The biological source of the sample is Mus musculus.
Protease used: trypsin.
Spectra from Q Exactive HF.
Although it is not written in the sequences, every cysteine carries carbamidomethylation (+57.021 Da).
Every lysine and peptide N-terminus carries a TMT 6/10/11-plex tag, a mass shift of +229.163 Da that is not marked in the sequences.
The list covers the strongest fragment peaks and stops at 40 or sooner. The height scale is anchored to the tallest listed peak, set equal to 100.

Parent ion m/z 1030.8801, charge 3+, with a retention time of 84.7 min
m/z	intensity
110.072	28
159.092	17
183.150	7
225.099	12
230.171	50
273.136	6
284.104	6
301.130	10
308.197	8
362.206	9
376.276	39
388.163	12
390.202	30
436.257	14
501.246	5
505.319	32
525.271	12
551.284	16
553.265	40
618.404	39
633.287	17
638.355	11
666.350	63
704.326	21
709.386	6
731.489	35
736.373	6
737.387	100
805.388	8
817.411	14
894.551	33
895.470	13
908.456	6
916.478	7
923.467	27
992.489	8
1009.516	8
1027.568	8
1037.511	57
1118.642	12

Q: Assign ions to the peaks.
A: 110.072 (Imm-H) | 159.092 (Imm-W) | 225.099 (int. SH) | 230.171 (intact tag) | 273.136 (int. WN-CO) | 301.130 (int. WN) | 308.197 (int. PPL) | 362.206 (a1) | 376.276 (y1) | 388.163 (int. SHY) | 390.202 (b1) | 436.257 (int. PPLQ) | 501.246 (int. ISHY) | 505.319 (y2) | 525.271 (a2) | 551.284 (int. PPLQD) | 553.265 (b2) | 618.404 (y3) | 638.355 (a3) | 666.350 (b3) | 731.489 (y4) | 737.387 (b4) | 894.551 (y5) | 895.470 (a5) | 923.467 (b5) | 1009.516 (a6) | 1027.568 (y17^2) | 1037.511 (b6) | 1118.642 (y7)

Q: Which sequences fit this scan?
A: CYLAWNPPLQDGGASISHYIIEK
Probability: 0.99

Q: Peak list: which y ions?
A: y1, y2, y3, y4, y5, y7 and y17.

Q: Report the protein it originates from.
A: Titin (Ttn, A2ASS6), residues 26608 to 26630.

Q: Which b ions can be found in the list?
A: b1, b2, b3, b4, b5 and b6.

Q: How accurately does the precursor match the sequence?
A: Calculated m/z 1030.8756 implies an error of +4.3 ppm.